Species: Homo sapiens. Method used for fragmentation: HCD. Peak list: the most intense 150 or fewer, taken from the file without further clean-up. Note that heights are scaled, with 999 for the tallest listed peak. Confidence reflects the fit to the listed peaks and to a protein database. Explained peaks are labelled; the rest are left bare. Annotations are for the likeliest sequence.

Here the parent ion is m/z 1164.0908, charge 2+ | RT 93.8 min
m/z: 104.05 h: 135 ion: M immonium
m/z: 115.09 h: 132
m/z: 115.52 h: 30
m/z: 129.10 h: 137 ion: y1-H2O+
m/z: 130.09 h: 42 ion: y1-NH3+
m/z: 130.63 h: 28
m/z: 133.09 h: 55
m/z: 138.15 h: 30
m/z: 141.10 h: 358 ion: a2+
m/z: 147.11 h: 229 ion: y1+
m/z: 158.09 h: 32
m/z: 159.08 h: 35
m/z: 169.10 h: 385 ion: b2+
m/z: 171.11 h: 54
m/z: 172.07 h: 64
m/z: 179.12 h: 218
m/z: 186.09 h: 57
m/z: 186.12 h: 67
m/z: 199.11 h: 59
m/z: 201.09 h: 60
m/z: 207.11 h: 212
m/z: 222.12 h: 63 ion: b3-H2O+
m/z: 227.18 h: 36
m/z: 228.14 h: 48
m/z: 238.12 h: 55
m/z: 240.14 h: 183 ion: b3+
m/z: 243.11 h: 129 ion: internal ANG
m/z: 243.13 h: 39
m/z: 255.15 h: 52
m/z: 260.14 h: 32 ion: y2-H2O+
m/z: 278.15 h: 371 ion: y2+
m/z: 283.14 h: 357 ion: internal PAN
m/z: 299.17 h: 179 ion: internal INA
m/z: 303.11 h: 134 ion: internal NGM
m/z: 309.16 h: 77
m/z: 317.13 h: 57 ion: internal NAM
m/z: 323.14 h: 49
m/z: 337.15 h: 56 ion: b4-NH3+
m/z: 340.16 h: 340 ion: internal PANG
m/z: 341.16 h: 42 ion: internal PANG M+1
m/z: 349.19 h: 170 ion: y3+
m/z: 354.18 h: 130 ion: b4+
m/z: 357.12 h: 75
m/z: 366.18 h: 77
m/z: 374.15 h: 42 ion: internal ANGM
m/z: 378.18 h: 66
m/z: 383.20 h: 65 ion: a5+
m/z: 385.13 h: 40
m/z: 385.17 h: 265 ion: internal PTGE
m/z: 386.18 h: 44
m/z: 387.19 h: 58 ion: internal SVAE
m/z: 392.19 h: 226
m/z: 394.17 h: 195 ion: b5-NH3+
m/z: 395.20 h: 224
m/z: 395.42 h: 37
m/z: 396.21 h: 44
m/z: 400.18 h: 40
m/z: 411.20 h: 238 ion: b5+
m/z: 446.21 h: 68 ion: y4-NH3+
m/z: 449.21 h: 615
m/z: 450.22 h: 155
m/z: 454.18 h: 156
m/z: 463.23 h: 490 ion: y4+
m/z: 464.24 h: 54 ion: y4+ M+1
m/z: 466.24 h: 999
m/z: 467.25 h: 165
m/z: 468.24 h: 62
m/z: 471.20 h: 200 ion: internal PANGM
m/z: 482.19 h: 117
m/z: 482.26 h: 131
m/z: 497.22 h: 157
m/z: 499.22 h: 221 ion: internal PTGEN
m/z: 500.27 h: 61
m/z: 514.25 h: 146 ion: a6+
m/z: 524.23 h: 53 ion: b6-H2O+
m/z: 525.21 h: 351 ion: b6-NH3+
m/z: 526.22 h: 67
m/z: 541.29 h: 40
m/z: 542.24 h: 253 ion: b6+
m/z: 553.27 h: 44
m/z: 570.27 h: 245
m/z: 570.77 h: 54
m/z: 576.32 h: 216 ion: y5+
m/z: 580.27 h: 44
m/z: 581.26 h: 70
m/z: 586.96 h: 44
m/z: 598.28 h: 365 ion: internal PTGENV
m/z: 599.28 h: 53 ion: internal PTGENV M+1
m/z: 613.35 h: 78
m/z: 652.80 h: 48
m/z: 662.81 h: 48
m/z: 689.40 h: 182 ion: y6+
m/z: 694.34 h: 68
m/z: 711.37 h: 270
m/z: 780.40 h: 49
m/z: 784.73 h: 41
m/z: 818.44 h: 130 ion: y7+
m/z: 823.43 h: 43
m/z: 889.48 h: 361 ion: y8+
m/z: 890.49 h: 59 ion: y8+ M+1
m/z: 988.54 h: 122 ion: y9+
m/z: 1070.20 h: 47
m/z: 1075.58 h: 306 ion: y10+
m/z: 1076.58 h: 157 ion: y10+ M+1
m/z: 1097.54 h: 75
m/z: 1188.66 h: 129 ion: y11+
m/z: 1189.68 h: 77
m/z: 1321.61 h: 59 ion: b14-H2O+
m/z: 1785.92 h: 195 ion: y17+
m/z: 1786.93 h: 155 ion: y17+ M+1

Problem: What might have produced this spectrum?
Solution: APANGMPTGENVISVAELINAMK (prob. 99%)

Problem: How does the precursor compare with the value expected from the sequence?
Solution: Referenced to the computed m/z of 1164.0903, the error is +0.4 ppm.

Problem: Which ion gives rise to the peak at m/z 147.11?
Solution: Identity of m/z 147.11: y1+ - the last residue (K), charge 1+.

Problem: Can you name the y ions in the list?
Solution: y1, y2, y3, y4, y5, y6, y7, y8, y9, y10, y11 and y17.

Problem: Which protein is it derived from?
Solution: Mitochondrial proton/calcium exchanger protein (LETM1, O95202), residues 636 to 658.